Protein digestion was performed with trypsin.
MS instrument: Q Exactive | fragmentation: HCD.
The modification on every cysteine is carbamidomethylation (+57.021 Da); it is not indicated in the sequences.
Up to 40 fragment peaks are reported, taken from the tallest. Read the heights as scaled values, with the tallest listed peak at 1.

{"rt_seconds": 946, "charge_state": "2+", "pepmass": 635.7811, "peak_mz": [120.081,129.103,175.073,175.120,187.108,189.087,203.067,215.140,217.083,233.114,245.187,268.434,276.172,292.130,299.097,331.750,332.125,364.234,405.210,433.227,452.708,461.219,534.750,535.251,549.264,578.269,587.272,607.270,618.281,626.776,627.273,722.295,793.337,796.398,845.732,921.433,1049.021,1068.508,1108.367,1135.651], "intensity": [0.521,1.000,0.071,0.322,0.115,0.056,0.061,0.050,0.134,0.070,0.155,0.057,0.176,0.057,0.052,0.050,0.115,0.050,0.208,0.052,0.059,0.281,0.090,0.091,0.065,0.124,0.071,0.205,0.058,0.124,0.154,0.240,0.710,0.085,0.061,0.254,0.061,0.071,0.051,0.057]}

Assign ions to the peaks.
120.081 (immonium F); 175.073 (a2); 175.120 (y1); 189.087 (internal DT-28); 203.067 (b2); 217.083 (internal DT); 276.172 (internal FK); 332.125 (b3-18); 405.210 (y3); 452.708 (y8-17(2+)); 461.219 (y8(2+)); 534.750 (y9(2+)); 535.251 (y9(2+) isotope); 549.264 (b5); 578.269 (y10(2+)); 607.270 (y5); 626.776 (precursor-18(2+)); 627.273 (precursor-17(2+)); 722.295 (y6); 793.337 (y7); 921.433 (y8); 1068.508 (y9)

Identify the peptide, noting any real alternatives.
DSFKADSDTER - secure

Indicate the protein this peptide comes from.
Cullin-associated NEDD8-dissociated protein 1 (Mp_1g02440, A0AAF6AKQ6), residues 35 to 45 (not unique: other genes encoding it, 1).

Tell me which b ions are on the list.
b2 and b5.

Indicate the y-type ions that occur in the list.
y1, y3, y5, y6, y7, y8, y9 and y10.